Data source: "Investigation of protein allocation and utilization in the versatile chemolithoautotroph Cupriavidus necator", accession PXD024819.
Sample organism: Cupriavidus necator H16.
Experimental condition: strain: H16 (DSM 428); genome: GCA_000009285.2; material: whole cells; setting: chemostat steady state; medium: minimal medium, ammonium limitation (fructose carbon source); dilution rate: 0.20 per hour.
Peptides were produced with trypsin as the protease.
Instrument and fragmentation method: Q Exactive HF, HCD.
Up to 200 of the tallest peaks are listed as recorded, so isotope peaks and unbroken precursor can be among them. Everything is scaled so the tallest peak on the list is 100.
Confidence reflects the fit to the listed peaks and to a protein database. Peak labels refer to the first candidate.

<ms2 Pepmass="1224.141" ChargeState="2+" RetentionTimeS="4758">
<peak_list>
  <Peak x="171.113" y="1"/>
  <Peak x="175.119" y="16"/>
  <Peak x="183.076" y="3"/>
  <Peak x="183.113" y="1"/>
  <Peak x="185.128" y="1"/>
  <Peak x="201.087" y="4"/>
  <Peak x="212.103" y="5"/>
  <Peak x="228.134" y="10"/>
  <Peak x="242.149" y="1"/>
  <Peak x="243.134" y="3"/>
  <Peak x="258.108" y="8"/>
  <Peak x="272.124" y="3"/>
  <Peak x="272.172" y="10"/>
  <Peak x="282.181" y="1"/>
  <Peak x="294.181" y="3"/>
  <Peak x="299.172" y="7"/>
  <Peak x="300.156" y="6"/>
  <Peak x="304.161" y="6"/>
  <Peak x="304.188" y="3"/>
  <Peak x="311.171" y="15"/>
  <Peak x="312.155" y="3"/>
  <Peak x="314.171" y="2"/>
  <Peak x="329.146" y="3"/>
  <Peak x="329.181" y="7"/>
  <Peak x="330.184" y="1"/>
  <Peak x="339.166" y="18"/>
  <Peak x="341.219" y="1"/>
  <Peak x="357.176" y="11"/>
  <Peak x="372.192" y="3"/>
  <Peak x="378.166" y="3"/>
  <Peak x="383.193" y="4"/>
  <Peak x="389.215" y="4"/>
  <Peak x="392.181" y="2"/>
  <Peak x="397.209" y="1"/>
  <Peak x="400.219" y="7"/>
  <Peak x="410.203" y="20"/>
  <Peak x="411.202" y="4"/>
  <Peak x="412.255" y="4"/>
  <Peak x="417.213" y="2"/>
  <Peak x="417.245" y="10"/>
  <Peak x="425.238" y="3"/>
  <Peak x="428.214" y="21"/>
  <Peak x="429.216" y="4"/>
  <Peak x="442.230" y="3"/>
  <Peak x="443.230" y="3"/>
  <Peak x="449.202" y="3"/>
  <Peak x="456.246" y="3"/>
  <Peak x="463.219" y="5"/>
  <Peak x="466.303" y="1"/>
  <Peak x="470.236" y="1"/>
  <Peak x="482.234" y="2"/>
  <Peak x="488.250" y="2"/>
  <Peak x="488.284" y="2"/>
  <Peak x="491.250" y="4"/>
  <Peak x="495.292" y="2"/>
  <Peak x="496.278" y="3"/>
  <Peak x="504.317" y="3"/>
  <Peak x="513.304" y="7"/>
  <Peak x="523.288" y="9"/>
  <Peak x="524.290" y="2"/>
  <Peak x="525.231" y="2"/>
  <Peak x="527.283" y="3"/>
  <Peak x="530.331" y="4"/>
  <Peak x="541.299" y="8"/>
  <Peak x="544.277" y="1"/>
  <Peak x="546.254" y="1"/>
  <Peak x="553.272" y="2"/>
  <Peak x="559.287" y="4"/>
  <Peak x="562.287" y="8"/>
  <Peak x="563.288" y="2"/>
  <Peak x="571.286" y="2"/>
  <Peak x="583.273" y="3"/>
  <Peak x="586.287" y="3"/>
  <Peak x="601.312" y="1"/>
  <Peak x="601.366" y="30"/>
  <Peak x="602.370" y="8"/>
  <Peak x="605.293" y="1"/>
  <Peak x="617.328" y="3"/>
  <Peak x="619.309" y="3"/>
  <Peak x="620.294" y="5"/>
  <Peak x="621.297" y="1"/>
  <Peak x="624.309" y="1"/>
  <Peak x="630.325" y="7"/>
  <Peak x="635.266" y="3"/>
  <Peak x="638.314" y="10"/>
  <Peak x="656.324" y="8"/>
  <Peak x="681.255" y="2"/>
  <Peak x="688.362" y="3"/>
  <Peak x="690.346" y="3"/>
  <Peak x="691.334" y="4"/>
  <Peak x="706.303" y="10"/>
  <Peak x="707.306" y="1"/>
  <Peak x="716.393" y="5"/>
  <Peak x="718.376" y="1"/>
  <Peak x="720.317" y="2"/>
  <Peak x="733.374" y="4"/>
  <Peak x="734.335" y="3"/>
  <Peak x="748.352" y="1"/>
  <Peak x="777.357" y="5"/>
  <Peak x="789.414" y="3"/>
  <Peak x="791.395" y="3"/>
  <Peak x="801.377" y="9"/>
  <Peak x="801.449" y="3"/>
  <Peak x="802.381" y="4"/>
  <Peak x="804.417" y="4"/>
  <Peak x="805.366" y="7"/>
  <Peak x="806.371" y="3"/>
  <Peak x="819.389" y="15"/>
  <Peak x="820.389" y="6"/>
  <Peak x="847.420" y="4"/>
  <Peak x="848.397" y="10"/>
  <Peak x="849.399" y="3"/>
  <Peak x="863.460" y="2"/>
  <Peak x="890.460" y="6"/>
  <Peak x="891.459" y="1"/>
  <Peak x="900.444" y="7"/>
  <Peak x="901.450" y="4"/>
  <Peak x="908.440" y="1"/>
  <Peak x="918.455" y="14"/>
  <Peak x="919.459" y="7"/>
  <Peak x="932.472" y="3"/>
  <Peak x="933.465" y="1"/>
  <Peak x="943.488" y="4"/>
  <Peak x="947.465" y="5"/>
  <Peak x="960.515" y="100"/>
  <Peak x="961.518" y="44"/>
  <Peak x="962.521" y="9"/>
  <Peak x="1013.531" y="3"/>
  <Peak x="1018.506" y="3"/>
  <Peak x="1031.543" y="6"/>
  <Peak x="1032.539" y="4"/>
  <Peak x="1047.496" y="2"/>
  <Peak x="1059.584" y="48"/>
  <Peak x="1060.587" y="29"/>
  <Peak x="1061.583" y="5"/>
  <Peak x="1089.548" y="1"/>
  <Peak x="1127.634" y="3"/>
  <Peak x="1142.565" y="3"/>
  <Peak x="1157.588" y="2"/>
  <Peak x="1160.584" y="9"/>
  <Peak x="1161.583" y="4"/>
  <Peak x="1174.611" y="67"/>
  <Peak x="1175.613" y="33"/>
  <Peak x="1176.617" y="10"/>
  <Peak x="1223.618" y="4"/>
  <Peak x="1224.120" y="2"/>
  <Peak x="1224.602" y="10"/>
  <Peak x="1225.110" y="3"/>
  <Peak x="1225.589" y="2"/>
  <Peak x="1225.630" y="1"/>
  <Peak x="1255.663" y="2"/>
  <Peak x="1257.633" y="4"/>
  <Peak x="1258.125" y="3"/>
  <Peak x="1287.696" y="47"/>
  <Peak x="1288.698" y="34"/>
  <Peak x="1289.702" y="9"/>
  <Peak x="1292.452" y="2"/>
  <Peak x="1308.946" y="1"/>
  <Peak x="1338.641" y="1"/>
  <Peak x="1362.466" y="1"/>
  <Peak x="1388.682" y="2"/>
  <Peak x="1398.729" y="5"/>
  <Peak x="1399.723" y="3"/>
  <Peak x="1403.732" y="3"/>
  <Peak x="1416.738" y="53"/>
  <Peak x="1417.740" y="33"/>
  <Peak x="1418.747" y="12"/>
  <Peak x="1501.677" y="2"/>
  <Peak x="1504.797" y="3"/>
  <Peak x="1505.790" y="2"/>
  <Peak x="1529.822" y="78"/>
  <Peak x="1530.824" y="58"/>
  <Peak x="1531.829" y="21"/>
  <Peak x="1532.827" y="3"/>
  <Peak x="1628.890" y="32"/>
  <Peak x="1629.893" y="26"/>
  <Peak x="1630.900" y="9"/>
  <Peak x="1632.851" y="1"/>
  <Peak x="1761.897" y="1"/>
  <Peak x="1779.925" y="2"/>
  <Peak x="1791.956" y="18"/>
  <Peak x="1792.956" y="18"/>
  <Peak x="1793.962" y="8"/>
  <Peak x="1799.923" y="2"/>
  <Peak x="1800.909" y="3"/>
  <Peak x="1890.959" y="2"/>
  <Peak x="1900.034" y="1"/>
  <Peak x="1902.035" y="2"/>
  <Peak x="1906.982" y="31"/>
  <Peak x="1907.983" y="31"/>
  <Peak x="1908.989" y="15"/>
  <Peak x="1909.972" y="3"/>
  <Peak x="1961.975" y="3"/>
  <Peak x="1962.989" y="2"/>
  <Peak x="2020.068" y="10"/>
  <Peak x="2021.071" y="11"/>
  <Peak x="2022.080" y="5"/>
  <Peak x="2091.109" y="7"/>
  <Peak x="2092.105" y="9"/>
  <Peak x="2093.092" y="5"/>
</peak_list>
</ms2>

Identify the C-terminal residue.
R, that is, arginine.

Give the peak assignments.
- 175.119: y1 +R
- 304.161: y2 +E
- 417.245: y3 +I
- 530.331: y4 +I
- 601.366: y5 +A
- 716.393: y6 +D
- 863.460: y7 +F
- 960.515: y8 +P
- 1059.584: y9 +V
- 1174.611: y10 +D
- 1287.696: y11 +I
- 1416.738: y12 +E
- 1529.822: y13 +L
- 1628.890: y14 +V
- 1791.956: y15 +Y
- 1906.982: y16 +D
- 2020.068: y17 +I
- 2091.109: y18 +A
- 201.087: b2 +EA
- 258.108: b3 +G
- 357.176: b4 +V
- 428.214: b5 +A
- 541.299: b6 +I
- 656.324: b7 +D
- 819.389: b8 +Y
- 918.455: b9 +V
- 1031.543: b10 +L
- 1160.584: b11 +E
- 400.219: y3-NH3
- 513.304: y4-NH3
- 943.488: y8-NH3
- 1157.588: y10-NH3
- 1398.729: y12-H2O
- 183.076: b2-H2O
- 339.166: b4-H2O
- 410.203: b5-H2O
- 523.288: b6-H2O
- 638.314: b7-H2O
- 801.377: b8-H2O
- 900.444: b9-H2O
- 1013.531: b10-H2O
- 1142.565: b11-H2O
- 1255.663: b12-H2O
- 329.181: a4
- 791.395: a8
- 890.460: a9
- 171.113: VA internal
- 185.128: AI internal
- 228.134: AGV internal
- 243.134: LE internal
- 299.172: AGVA internal
- 300.156: AID internal
- 312.155: DVP internal
- 341.219: GVAI internal
- 378.166: DYV internal
- 392.181: IDY internal
- 425.238: IDVP internal
- 463.219: AIDY internal
- 491.250: IDYV internal
- 544.277: PFDAI internal
- 330.184: a4 isotope
- 429.216: b5 isotope
- 524.290: b6-H2O isotope
- 602.370: y5 isotope
- 802.381: b8-H2O isotope
- 820.389: b8 isotope
- 891.459: a9 isotope
- 901.450: b9-H2O isotope
- 919.459: b9 isotope
- 961.518: y8 isotope
- 962.521: y8 2nd isotope
- 1032.539: b10 isotope
- 1060.587: y9 isotope
- 1061.583: y9 2nd isotope
- 1161.583: b11 isotope
- 1175.613: y10 isotope
- 1176.617: y10 2nd isotope
- 1288.698: y11 isotope
- 1289.702: y11 2nd isotope
- 1399.723: y12-H2O isotope
- 1417.740: y12 isotope
- 1418.747: y12 2nd isotope
- 1530.824: y13 isotope
- 1531.829: y13 2nd isotope
- 1532.827: y13 3rd isotope
- 1629.893: y14 isotope
- 1630.900: y14 2nd isotope
- 1792.956: y15 isotope
- 1793.962: y15 2nd isotope
- 1907.983: y16 isotope
- 1908.989: y16 2nd isotope
- 2021.071: y17 isotope
- 2022.080: y17 2nd isotope
- 2092.105: y18 isotope
- 2093.092: y18 2nd isotope

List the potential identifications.
EAGVAIDYVLEIDVPFDAIIER
Confidence: firm

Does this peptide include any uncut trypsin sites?
No missed sites.

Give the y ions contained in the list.
y1, y2, y3, y4, y5, y6, y7, y8, y9, y10, y11, y12, y13, y14, y15, y16, y17 and y18.

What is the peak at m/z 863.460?
That's y7 at m/z 863.460, in other words the last 7 residues (FDAIIER), charge 1+.